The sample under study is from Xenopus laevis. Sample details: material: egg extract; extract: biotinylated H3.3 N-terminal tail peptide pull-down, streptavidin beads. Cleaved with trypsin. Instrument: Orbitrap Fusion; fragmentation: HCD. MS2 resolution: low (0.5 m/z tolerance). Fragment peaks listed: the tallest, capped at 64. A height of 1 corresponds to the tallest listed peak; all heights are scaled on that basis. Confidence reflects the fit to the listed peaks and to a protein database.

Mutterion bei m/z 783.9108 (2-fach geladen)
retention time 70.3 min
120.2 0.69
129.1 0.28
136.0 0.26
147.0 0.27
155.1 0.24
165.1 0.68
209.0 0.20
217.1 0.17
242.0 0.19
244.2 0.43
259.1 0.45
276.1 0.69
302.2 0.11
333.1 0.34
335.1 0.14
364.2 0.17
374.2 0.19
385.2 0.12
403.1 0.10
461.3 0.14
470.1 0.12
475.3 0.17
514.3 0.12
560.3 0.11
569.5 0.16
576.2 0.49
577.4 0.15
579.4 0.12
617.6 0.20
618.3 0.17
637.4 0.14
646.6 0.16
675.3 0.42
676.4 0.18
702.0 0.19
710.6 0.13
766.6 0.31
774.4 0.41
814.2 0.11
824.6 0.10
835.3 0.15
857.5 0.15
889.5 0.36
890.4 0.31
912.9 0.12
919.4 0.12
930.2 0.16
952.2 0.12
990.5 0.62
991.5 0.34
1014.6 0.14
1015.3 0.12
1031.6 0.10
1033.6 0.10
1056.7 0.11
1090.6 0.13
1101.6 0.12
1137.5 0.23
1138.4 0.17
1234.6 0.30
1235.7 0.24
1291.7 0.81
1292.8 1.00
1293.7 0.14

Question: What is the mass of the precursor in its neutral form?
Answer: A neutral mass of 1565.807 Da follows from (m/z − 1.00728) × 2.

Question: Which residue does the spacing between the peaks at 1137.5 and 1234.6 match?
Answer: Peak-to-peak difference 97.1; matches proline (P), residue mass 97.1.

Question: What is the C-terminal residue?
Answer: Lysine (K).

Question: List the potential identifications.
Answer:
- FQGPFTDVVTTNLK (confidence 99%)

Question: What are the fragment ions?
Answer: y12 1291.7; b2 276.1; y9 990.5; y5 576.2; b2-NH3 259.1; y6 675.3; y7 774.4; y8 889.5; b3 333.1; y11 1234.6; y1-H2O 129.1; y1 147.0; y11 13C 1235.7; y10 1137.5; y3 374.2; y6 13C 676.4; y10 13C 1138.4; y4 475.3; y10^2 569.5; y12^2 646.6; y5 13C 577.4; y13^2 710.6; b5-NH3 or y10-H2O^2 560.3